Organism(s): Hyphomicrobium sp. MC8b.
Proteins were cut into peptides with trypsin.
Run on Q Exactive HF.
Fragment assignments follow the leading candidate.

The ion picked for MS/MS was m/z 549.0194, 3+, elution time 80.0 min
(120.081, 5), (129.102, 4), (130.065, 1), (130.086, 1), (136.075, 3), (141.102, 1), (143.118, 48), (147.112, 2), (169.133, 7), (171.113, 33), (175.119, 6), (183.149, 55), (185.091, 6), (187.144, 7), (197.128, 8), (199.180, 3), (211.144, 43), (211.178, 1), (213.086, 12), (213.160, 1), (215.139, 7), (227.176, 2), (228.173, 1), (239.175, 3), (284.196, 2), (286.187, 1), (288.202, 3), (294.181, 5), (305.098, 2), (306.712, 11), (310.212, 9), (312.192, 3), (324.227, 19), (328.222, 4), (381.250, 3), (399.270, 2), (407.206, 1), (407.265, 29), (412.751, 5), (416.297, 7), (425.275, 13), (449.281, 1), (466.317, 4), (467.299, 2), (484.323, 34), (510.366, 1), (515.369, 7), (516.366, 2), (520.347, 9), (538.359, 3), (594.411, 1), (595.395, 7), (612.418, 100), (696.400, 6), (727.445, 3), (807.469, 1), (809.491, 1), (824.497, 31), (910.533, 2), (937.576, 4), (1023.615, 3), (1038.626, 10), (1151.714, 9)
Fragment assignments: y1 +K 147.112, y3 +LR 416.297, y4 +V 515.369, y5 +P 612.418, y5++ 306.712, y6 +D 727.445, y7 +P 824.497, y7++ 412.751, y8 +I 937.576, y9 +T 1038.626, y10 +I 1151.714, b2 +AV 171.113, b3 +L 284.196, b4 +P 381.250, y1-H2O 129.102, y1-NH3 130.086, y2-NH3 286.187, y3-NH3 399.270, y5-NH3 595.395, y7-NH3 807.469, a2 143.118, int(PV-CO) 169.133, int(LP-CO) 183.149, int(PD-CO) 185.091, int(IT-CO) 187.144, int(PV) 197.128, int(II-CO) 199.180, int(LP) 211.144, int(PD) 213.086, int(VL) 213.160, int(IT) 215.139, int(II) 227.176, int(TIP-H2O) 294.181, int(VLP) 310.212, int(TIP) 312.192, int(LPI) 324.227, int(IIT) 328.222, int(PIIT) 425.275, int(PIITI) 538.359
Candidates:
#1 AVLPIITIPDPVLRK: almost certain, 99%
Molecular formula: C78H137N19O19 | Calculated monoisotopic mass: 1644.0338 Da | Explained intensity: 80% | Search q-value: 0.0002 | From protein: Peptide deformylase (def, A0A1I7MVK3)